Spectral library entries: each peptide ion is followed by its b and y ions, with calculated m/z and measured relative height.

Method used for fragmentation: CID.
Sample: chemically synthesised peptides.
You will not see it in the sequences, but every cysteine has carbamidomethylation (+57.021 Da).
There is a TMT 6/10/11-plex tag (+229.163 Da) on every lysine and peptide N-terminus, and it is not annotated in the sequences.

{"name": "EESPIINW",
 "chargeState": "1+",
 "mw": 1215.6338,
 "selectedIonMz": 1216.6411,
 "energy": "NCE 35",
 "data": [[1012.551, 91, "b7"], [898.508, 100, "b6"], [785.424, 76, "b5"], [729.393, 2, "y6"], [672.340, 5, "b4"], [642.361, 11, "y5"], [575.287, 33, "b3"], [488.255, 20, "b2"], [359.213, 4, "b1"]]}

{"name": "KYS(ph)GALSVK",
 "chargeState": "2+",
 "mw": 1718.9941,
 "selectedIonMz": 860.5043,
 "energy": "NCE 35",
 "data": [[1344.733, 4, "b8"], [1245.664, 2, "b7"], [1158.632, 25, "b6"], [1133.581, 7, "y8"], [1045.548, 14, "b5"], [974.511, 1, "b4"], [970.517, 8, "y7"], [803.519, 100, "y6"], [750.491, 20, "b2"], [746.497, 18, "y5"], [675.460, 25, "y4"], [672.870, 31, "b8++"], [587.428, 46, "b1"], [579.820, 1, "b6++"], [562.376, 35, "y3"], [523.278, 2, "b5++"], [487.759, 1, "b4++"], [485.762, 2, "y7++"], [475.344, 19, "y2"], [402.263, 1, "y6++"], [376.276, 52, "y1"], [338.234, 2, "y4++"]]}

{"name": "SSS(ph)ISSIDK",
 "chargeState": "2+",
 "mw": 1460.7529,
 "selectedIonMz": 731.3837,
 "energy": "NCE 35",
 "data": [[1086.492, 31, "b8"], [1058.533, 4, "y7"], [971.465, 1, "b7"], [891.535, 35, "y6"], [858.381, 4, "b6"], [778.451, 30, "y5"], [771.349, 4, "b5"], [691.419, 100, "y4"], [684.317, 22, "b4"], [604.387, 10, "y3"], [573.286, 6, "y8++"], [571.233, 2, "b3"], [529.770, 1, "y7++"], [491.303, 11, "y2"], [446.271, 1, "y6++"], [404.234, 3, "b2"], [376.276, 71, "y1"], [317.202, 3, "b1"]]}

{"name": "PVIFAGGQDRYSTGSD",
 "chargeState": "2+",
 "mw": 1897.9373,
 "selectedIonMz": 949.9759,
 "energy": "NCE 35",
 "data": [[1572.729, 5, "y15"], [1520.806, 2, "b12"], [1473.661, 28, "y14"], [1433.774, 2, "b11"], [1360.576, 60, "y13"], [1270.711, 4, "b10"], [1213.508, 41, "y12"], [1142.471, 49, "y11"], [1114.609, 69, "b9"], [1085.449, 15, "y10"], [1028.428, 3, "y9"], [999.582, 15, "b8"], [900.369, 20, "y8"], [883.457, 95, "b15++"], [871.524, 19, "b7"], [839.941, 33, "b14++"], [814.502, 21, "b6"], [811.430, 18, "b13++"], [785.342, 100, "y7"], [760.907, 17, "b12++"], [757.481, 44, "b5"], [737.334, 2, "y14++"], [717.391, 13, "b11++"], [686.444, 65, "b4"], [680.792, 2, "y13++"], [635.859, 28, "b10++"], [629.241, 3, "y6"], [607.258, 1, "y12++"], [543.228, 2, "y10++"], [539.375, 71, "b3"], [514.718, 3, "y9++"], [466.178, 1, "y5"], [426.291, 57, "b2"], [379.146, 2, "y4"]]}

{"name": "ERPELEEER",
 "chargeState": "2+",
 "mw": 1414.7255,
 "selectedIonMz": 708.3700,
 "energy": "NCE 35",
 "data": [[1241.621, 47, "b8"], [1112.578, 100, "b7"], [1057.527, 5, "y8"], [983.536, 47, "b6"], [901.426, 54, "y7"], [854.493, 7, "b5"], [804.373, 2, "y6"], [741.409, 35, "b4"], [675.331, 52, "y5"], [621.314, 34, "b8++"], [612.367, 7, "b3"], [562.247, 3, "y4"], [556.793, 14, "b7++"], [529.267, 33, "y8++"], [515.314, 22, "b2"], [492.272, 9, "b6++"], [433.204, 28, "y3"], [427.750, 1, "b5++"], [371.208, 4, "b4++"], [359.213, 14, "b1"], [304.162, 70, "y2"]]}

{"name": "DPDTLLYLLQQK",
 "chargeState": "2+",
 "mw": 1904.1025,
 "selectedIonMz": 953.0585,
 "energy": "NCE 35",
 "data": [[1560.920, 59, "y11"], [1529.841, 9, "b11"], [1463.867, 2, "y10"], [1401.783, 14, "b10"], [1348.840, 67, "y9"], [1273.724, 19, "b9"], [1247.792, 10, "y8"], [1160.640, 29, "b8"], [1134.708, 34, "y7"], [1047.556, 29, "b7"], [1021.624, 60, "y6"], [884.493, 48, "b6"], [858.561, 36, "y5"], [780.964, 24, "y11++"], [771.409, 29, "b5"], [745.477, 36, "y4"], [732.437, 1, "y10++"], [674.924, 1, "y9++"], [658.325, 12, "b4"], [632.393, 31, "y3"], [624.400, 1, "y8++"], [557.277, 100, "b3"], [504.334, 21, "y2"], [442.250, 4, "b2"], [376.276, 35, "y1"], [345.197, 52, "b1"]]}

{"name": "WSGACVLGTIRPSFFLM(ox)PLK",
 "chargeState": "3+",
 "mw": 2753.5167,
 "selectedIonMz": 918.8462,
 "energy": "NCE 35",
 "data": [[1190.131, 40, "b19++"], [1170.145, 20, "y19++"], [1085.063, 40, "b17++"], [1011.545, 20, "b16++"], [890.439, 100, "b6"], [881.469, 60, "b14++"], [715.892, 40, "b11++"], [586.413, 40, "y3"], [376.276, 20, "y1"]]}

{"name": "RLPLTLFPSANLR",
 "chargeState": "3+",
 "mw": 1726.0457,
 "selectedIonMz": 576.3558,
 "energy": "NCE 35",
 "data": [[1228.705, 1, "y11"], [1070.692, 8, "b7"], [1018.568, 3, "y9"], [923.624, 14, "b6"], [917.520, 5, "y8"], [810.540, 6, "b5"], [804.436, 20, "y7"], [776.974, 6, "b12++"], [720.432, 28, "b11++"], [709.492, 2, "b4"], [663.411, 8, "b10++"], [657.368, 100, "y6"], [627.892, 6, "b9++"], [584.376, 2, "b8++"], [560.315, 18, "y5"], [535.850, 86, "b7++"], [499.355, 1, "b2"], [473.283, 5, "y4"], [462.316, 34, "b6++"], [405.774, 15, "b5++"], [402.246, 5, "y3"], [386.271, 2, "b1"], [355.250, 3, "b4++"], [329.188, 19, "y6++"], [298.708, 1, "b3++"], [193.639, 1, "b1++"], [175.119, 2, "y1"]]}

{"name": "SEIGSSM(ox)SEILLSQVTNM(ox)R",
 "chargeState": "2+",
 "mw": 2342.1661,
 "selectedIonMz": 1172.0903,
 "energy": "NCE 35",
 "data": [[1492.777, 100, "b12"], [1379.693, 50, "b11"], [1266.609, 50, "b10"], [1153.524, 100, "b9"], [1077.572, 100, "y9"], [1013.993, 50, "y18++"], [964.488, 50, "y8"], [851.404, 100, "y7"], [446.245, 50, "b2"]]}

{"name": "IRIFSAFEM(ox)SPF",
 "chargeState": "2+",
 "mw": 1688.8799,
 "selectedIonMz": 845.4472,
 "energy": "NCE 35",
 "data": [[1427.755, 63, "b10"], [1347.640, 23, "y11"], [1340.723, 26, "b9"], [1193.688, 46, "b8"], [1191.539, 6, "y10"], [1078.455, 9, "y9"], [1064.645, 37, "b7"], [931.387, 3, "y8"], [917.577, 49, "b6"], [773.317, 17, "y6"], [762.908, 29, "b11++"], [759.508, 29, "b4"], [714.381, 100, "b10++"], [674.324, 23, "y11++"], [670.865, 63, "b9++"], [612.439, 17, "b3"], [597.348, 86, "b8++"], [532.826, 9, "b7++"], [499.355, 11, "b2"], [497.206, 6, "y4"], [350.171, 23, "y3"], [343.254, 6, "b1"], [263.139, 49, "y2"]]}

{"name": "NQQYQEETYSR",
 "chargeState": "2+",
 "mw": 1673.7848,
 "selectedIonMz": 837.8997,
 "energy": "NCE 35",
 "data": [[1500.680, 27, "b10"], [1413.648, 16, "b9"], [1331.586, 29, "y10"], [1250.585, 36, "b8"], [1203.528, 34, "y9"], [1149.537, 100, "b7"], [1075.469, 49, "y8"], [1020.495, 81, "b6"], [912.406, 24, "y7"], [891.452, 59, "b5"], [784.347, 28, "y6"], [763.394, 56, "b4"], [666.297, 1, "y10++"], [655.305, 68, "y5"], [602.267, 1, "y9++"], [600.330, 65, "b3"], [538.238, 2, "y8++"], [526.262, 82, "y4"], [472.272, 33, "b2"], [456.707, 1, "y7++"], [425.214, 10, "y3"], [344.213, 30, "b1"], [262.151, 3, "y2"]]}